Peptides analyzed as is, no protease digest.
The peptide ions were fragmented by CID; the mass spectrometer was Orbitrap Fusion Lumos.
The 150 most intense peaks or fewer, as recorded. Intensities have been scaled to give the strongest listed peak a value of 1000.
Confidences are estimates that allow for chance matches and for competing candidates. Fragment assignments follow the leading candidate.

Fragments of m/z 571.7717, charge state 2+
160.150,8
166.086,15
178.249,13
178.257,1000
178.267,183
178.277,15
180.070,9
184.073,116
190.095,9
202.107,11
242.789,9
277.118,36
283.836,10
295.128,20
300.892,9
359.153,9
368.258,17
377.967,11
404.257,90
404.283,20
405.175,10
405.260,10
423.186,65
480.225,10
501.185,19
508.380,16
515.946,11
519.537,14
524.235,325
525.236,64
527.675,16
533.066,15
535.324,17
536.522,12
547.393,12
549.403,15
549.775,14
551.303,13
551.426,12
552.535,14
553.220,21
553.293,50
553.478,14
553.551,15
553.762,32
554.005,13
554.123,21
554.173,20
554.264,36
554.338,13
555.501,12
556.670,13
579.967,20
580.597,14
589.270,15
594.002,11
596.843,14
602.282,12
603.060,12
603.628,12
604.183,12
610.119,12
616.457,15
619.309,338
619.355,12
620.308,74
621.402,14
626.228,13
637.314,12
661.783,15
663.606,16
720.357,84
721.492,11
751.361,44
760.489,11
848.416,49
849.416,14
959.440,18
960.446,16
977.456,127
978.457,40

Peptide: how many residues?
Residues: 9.

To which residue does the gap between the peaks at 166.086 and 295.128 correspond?
Observed 129.042, residue mass 129.043, matched to glutamate (E).

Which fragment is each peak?
* 166.086 = y1
* 295.128 = y2
* 423.186 = y3
* 524.235 = y4
* 637.314 = y5
* 751.361 = y6
* 619.309 = b5
* 720.357 = b6
* 848.416 = b7
* 977.456 = b8
* 277.118 = y2-H2O
* 405.175 = y3-H2O
* 602.282 = b5-NH3
* 959.440 = b8-H2O
* 359.153 = int(TQE)
* 525.236 = y4+i
* 620.308 = b5+i
* 849.416 = b7+i
* 960.446 = b8-H2O+i
* 978.457 = b8+i

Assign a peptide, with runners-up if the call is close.
EVYNLTQEF - near certain

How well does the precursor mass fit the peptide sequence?
-0.3 ppm, based on a calculated m/z of 571.7719.

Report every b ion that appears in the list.
b5, b6, b7 and b8.